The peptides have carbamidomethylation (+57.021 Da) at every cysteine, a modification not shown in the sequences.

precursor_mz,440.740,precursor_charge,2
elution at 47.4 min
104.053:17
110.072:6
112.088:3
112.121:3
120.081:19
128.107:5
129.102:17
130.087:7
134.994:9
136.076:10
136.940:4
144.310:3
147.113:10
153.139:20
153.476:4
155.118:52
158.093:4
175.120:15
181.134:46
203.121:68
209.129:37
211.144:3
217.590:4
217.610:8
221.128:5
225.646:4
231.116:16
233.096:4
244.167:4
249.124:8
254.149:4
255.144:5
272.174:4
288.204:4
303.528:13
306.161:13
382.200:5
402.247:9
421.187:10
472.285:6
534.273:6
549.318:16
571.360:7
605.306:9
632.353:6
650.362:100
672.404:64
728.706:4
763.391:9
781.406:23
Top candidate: VMTFNLR, probability 99%
Modifications: none | Elemental formula: C39H65N11O10S | Matched intensity: 45% | Order not shown by the fragments: none
Peaks accounted for: 104.053 -> imm. M | 112.088 -> imm. R-17 | 120.081 -> imm. F | 158.093 -> y1-17 | 175.120 -> y1 | 203.121 -> a2 | 221.128 -> int(TF-28) | 231.116 -> b2 | 233.096 -> int(MT) | 249.124 -> int(TF) | 288.204 -> y2 | 382.200 -> y6-18(2+) | 402.247 -> y3 | 549.318 -> y4 | 632.353 -> y5-18 | 650.362 -> y5 | 763.391 -> y6-18 | 781.406 -> y6

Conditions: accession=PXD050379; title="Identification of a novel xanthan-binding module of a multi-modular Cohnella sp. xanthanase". Organism: Cohnella sp. Experimental condition: strain: 56 VKM B-36720; genome: JAZDQE000000000; material: culture supernatant (secretome); extract: in-gel tryptic digest. Digestion: trypsin. Measured on Q Exactive HF (HCD).